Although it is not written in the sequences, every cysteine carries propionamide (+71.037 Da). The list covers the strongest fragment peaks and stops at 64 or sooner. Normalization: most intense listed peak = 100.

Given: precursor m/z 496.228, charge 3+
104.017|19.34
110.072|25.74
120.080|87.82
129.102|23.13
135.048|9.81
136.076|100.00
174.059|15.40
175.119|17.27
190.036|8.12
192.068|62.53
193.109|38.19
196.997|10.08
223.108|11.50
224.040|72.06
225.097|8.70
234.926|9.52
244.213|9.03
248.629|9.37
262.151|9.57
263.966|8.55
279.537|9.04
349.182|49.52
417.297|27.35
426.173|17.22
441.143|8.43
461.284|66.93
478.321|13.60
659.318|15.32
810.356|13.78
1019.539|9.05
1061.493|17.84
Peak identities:
y1	175.119
y2	262.151
y3	349.182
y4^2	248.629
y5	659.318
y9	1061.493
b4	426.173
b8-H2O	810.356
int. SH	225.097
immonium H	110.072
immonium F	120.080
immonium Y	136.076
Sequences that fit:
1. NSSHPAFSYFSSR (0.99)
PTMs: none
Calculated mass: 1485.6637 Da
Bonds covered: 6 of 12
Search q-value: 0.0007
Neutral mass: 1485.662 Da
Order not fixed by the main ion series: N1-H4, P5-S8

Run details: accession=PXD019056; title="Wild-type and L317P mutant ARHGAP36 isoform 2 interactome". Sample: Mus musculus. NIH-3T3 cells expressing LAP-tagged ARHGAP36 (24 h post-transduction) lysed; anti-GFP capture, PreScission elution, S-protein agarose purification; on-bead DTT/acrylamide reduction-alkylation and Trypsin/LysC digestion; nanoLC-MS/MS (Q Exactive HF-X or Orbitrap Fusion), Byonic search, spectral counting. The enzyme used for digestion was trypsin.